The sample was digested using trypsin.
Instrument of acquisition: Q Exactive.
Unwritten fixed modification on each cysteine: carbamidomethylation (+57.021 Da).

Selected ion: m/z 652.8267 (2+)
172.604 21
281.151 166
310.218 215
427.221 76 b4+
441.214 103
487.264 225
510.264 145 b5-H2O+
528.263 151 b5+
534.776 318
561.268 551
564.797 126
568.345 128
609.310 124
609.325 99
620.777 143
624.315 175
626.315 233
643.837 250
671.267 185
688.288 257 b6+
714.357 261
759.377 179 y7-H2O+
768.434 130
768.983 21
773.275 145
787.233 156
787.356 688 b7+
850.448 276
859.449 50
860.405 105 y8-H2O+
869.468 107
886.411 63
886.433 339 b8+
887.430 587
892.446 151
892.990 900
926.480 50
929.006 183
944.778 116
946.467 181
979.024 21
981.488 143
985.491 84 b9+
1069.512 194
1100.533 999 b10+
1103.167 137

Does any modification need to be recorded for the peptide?
Modifications to report: none.

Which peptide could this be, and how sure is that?
TPEVTCVVVDVS (confidence 0.99)

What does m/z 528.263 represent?
Ion: b5+. m/z: 528.263. Corresponds to the first 5 residues (TPEVT), charge 1+.

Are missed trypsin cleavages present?
No missed cleavages.